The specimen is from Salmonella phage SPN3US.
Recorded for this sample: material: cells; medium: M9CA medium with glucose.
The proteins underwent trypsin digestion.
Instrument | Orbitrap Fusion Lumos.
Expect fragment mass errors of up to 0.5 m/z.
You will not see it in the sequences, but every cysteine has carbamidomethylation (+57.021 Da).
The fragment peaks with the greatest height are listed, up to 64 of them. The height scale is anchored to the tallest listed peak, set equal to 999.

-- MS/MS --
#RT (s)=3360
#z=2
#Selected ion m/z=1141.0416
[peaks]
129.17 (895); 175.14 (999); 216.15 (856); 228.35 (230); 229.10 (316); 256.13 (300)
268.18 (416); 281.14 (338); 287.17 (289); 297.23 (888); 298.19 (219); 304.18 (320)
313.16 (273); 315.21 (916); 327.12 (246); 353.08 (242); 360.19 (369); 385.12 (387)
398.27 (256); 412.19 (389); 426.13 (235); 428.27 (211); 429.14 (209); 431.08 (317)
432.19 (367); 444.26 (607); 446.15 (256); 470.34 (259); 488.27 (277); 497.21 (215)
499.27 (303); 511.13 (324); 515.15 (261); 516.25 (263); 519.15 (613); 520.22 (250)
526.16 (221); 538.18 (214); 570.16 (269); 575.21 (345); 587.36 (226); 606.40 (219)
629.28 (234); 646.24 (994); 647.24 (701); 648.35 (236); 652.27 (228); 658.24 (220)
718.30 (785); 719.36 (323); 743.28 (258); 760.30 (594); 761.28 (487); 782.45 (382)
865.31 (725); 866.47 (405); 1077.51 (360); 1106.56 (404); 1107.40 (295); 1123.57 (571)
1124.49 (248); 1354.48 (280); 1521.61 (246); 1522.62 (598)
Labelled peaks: {"175.14": "y1", "216.15": "b2", "287.17": "a3", "297.23": "b3-H2O", "304.18": "y2", "315.21": "b3", "426.13": "b4-H2O", "432.19": "y3", "444.26": "b4", "519.15": "y4", "520.22": "y4 iso1", "575.21": "b5", "629.28": "b6-NH3 or y5-H2O", "646.24": "b6", "652.27": "b12++", "718.30": "y6", "719.36": "y6 iso1", "743.28": "b7-NH3", "760.30": "b7", "782.45": "b14++", "865.31": "y7", "866.47": "y7 iso1", "1106.56": "y9", "1107.40": "y9 iso1", "1521.61": "y13"}
Shortlist:
#1 SKVEMANPASCQLFAQSQER: 99%
Elemental formula: C94H153N29O33S2 | Calculated monoisotopic mass: 2280.0627 Da | Precursor error: +2.6 ppm | Bonds covered: 14 of 19 | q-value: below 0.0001 | Measured neutral mass: 2280.069 Da | Order not shown by the fragments: S1-K2, P8-C11, A15-Q16